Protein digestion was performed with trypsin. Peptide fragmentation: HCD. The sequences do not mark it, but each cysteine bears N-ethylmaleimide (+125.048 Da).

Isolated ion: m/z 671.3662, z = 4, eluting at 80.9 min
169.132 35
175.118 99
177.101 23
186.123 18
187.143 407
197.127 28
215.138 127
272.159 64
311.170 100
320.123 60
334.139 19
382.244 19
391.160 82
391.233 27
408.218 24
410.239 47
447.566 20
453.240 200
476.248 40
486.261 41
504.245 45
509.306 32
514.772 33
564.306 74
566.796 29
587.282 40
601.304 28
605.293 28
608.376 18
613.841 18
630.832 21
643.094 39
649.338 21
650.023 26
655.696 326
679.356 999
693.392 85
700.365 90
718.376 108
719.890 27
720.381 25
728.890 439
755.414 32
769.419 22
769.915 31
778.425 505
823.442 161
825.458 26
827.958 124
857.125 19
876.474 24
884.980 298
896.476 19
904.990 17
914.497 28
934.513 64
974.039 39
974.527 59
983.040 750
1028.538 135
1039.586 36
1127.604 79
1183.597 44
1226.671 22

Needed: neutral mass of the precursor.
2681.436 Da, the result of (m/z minus 1.00728) times 4.

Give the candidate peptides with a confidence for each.
TLGFDALPVNVVVPQTFNERPGRR (99%)

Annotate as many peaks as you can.
175.118: y1; 187.143: a2; 197.127: b2-H2O; 215.138: b2; 272.159: b3; 311.170: int. PVN; 320.123: int. GFD; 334.139: int. FDA; 391.160: int. FNE; 410.239: int. PVNV; 453.240: y11 3+; 486.261: y12 3+; 509.306: int. PVNVV; 566.796: y9 2+; 587.282: b6-H2O; 605.293: b6; 608.376: int. PVNVVV; 630.832: y10 2+; 655.696: y17 3+; 679.356: y11 2+; 693.392: y18 3+; 700.365: b7-H2O; 718.376: b7; 719.890: y12-H2O 2+; 720.381: y12-NH3 2+; 728.890: y12 2+; 755.414: y20 3+; 769.419: y13-H2O 2+; 769.915: y13-NH3 2+; 778.425: y13 2+; 823.442: y22 3+; 827.958: y14 2+; 876.474: y15-NH3 2+; 884.980: y15 2+; 896.476: b9-H2O; 914.497: b9; 934.513: y16 2+; 974.039: y17-H2O 2+; 974.527: y17-NH3 2+; 983.040: y17 2+; 1028.538: b10; 1039.586: y18 2+; 1127.604: b11; 1226.671: b12

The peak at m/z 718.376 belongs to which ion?
The identity of the m/z 718.376 peak is b7: the first 7 residues (TLGFDAL), charge 1+.

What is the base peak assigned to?
The peak at m/z 679.356 belongs to y11 2+, i.e. the last 11 residues (PQTFNERPGRR), charge 2+.